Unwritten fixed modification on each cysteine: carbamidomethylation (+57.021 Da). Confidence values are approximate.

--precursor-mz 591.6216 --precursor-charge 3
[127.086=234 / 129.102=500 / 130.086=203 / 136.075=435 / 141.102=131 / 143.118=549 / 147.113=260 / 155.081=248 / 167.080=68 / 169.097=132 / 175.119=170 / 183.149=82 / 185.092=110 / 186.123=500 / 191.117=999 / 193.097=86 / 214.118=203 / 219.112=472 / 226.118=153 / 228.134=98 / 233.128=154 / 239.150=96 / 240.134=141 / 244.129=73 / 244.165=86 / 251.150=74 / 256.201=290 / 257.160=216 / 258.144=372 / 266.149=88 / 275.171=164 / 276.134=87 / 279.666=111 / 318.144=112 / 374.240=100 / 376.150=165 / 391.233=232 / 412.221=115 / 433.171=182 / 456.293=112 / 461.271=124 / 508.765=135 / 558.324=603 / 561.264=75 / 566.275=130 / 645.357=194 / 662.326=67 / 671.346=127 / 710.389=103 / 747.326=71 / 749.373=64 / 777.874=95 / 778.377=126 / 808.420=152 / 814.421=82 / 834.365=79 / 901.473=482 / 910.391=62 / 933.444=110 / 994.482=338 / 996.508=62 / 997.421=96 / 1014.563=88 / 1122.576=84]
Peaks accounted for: y1 at 147.11 | y2 at 275.17 | y3 at 374.24 | y4 at 461.27 | y5 at 558.32 | y5^2+ at 279.67 | y6 at 645.36 | y7 at 808.42 | y9 at 994.48 | y10 at 1122.58 | y14^2+ at 777.87 | b2 at 219.11 | b3 at 276.13 | y1-H2O at 129.10 | y1-NH3 at 130.09 | y2-H2O at 257.16 | y2-NH3 at 258.14 | a2 at 191.12 | internal-AGP at 226.12 | internal-GPY at 318.14 | internal-PYD at 376.15 | internal-PSVQ at 412.22 | internal-GPYD at 433.17 | internal-PYDKG at 561.26 | Imm-Y at 136.08 | y14^2+ 13C at 778.38
Possible sequences:
* FAGPYDKGEYSPSVQK (99%)
Modified residues: none
Molecular formula: C81H117N19O26
Theoretical neutral mass: 1771.8417 Da
Precursor error: +0.7 ppm
Matched intensity: 53%
Backbone bonds with an ion: 11 of 15
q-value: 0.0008
Measured neutral mass: 1771.843 Da
Residues whose order the peaks leave open: F1-A2, P4-D6, G8-E9

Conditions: Runs compare knockout and wild-type samples across two acquisition batches. The later batch pairs liver and lung samples from individual knockout and wild-type animals; the earlier batch splits samples into H and L groups. Protein digestion was performed with trypsin. The fragments were produced by HCD.